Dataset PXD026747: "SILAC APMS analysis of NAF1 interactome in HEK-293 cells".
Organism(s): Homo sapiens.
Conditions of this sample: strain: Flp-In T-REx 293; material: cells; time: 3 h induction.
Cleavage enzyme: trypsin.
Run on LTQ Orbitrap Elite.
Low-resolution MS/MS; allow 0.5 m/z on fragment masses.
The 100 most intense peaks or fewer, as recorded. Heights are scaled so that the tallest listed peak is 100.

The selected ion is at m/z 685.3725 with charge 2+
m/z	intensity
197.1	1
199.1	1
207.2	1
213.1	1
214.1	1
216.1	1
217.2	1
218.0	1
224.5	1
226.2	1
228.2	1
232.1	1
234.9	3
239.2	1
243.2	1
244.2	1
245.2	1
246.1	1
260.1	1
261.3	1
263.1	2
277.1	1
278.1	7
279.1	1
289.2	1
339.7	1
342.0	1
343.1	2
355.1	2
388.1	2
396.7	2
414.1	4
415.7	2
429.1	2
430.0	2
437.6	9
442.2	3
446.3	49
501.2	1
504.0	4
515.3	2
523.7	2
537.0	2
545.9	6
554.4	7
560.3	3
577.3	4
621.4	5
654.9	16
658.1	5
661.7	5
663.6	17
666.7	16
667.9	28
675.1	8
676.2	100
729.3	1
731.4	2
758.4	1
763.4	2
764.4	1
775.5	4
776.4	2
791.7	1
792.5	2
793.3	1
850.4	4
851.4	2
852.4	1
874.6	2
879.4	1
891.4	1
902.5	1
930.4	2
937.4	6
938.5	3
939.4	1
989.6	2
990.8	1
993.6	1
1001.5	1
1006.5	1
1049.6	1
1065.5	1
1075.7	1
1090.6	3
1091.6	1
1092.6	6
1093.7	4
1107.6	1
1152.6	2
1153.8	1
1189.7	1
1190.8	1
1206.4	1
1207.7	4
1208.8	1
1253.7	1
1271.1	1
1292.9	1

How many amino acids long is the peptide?
A total of 11 residues.

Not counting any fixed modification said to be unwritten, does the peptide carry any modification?
Yes, report a heavy SILAC label on R9 and a heavy SILAC label on R11.

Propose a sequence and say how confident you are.
VYTDVNTHR[Label:13C(6)]PR[Label:13C(6)]
Match probability: 0.99

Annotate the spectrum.
m/z 234.9: a2
m/z 278.1: y2
m/z 396.7: y6++
m/z 437.6: y7-H2O++ or y7-NH3++
m/z 446.3: y7++
m/z 504.0: y8++
m/z 554.4: y9++
m/z 577.3: y4
m/z 675.1: b6-NH3
m/z 676.2: p-H2O++
m/z 874.6: y7-NH3
m/z 989.6: y8-NH3
m/z 990.8: y8-NH3 M+1
m/z 1090.6: y9-NH3
m/z 1091.6: y9-NH3 M+1
m/z 1092.6: b9
m/z 1093.7: b9 M+1

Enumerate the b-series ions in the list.
b9.

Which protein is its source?
Casein kinase II subunit alpha (CSNK2A1, P68400), residues 11 to 21 (other genes whose proteins hold it: 1).